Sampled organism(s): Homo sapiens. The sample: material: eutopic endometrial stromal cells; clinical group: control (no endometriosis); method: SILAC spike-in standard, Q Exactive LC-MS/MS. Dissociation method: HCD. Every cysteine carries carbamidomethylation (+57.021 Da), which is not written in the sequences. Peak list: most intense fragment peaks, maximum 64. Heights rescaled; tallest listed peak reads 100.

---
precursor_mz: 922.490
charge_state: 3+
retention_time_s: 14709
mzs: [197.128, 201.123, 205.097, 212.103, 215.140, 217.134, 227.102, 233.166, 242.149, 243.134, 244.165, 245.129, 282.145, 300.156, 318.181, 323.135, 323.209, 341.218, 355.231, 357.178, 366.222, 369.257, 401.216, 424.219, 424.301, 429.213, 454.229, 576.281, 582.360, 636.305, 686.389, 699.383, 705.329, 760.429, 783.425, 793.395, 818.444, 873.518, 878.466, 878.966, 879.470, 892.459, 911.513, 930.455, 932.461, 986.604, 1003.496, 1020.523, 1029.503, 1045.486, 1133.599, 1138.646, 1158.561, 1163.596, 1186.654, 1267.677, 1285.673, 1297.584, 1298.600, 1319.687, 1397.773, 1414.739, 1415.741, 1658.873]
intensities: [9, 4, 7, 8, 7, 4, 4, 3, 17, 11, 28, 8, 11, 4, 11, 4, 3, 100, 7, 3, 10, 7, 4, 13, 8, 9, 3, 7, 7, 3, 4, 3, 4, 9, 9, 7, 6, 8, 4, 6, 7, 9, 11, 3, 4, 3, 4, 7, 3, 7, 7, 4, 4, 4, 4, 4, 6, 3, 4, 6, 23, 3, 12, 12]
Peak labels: 244.165 (y2), 282.145 (internal-SPP), 323.209 (y3-H2O), 341.218 (y3), 357.178 (internal-ENL), 429.213 (internal-SPPF), 454.229 (internal-DLQP), 582.360 (y5), 878.466 (y15^2), 878.966 (y15^2+i), 879.470 (y15^2+2i), 911.513 (y8), 1138.646 (y10), 1267.677 (y11), 1414.739 (y12), 1415.741 (y12+i), 1658.873 (y14)
Top candidate: NSKSTYIKSPPFFENLTLDLQPPK isolated at M+1, very likely
Chemical formula: C128H198N30O38; Theoretical neutral mass: 2763.4483 Da; Matched intensity: 43%; Cleavages seen: 9 of 23; Organism: Homo sapiens; Measured neutral mass: 2764.448 Da (M+1 peak)